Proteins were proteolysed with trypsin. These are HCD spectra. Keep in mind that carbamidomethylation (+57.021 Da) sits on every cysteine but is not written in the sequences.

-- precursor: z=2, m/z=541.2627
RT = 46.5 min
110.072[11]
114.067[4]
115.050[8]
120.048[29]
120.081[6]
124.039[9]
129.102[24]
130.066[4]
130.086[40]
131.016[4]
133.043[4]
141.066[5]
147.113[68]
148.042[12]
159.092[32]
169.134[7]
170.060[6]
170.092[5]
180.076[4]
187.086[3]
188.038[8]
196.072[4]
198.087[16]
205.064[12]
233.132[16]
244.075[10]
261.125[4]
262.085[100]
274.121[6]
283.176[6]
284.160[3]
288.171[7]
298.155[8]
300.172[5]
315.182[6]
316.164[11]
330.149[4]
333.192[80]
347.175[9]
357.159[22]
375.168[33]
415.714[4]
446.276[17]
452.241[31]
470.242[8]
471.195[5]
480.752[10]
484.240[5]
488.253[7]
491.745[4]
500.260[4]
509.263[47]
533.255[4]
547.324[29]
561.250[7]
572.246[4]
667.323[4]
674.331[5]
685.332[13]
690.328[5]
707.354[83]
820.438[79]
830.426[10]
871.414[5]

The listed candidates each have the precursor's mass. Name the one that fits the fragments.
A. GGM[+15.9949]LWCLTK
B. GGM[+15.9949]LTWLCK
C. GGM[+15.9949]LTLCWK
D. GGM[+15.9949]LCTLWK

The peptide is GGM[+15.9949]LCTLWK (D).

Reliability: confident
Annotated peaks: 115.050 [b2] | 129.102 [y1-H2O] | 130.086 [y1-NH3] | 133.043 [immonium C(cam)] | 147.113 [y1] | 159.092 [immonium W] | 198.087 [b3-CH4SO] | 205.064 [int(GM[+15.9949])] | 233.132 [int(M[+15.9949]L-CO)] | 244.075 [b3-H2O] | 261.125 [int(M[+15.9949]L)] | 262.085 [b3] | 274.121 [int(LC)] | 300.172 [int(LW)] | 315.182 [y2-H2O] | 316.164 [y2-NH3] | 333.192 [y2] | 347.175 [a4] | 357.159 [b4-H2O] | 375.168 [b4] | 446.276 [y3] | 452.241 [y7-CH4SO 2+] | 484.240 [y7 2+] | 488.253 [int(LCTL)] | 509.263 [prec-CH4SO 2+] | 547.324 [y4] | 561.250 [int(CTLW)] | 572.246 [b6-CH4SO] | 685.332 [b7-CH4SO] | 690.328 [y5-NH3] | 707.354 [y5] | 820.438 [y6] | 871.414 [b8-CH4SO]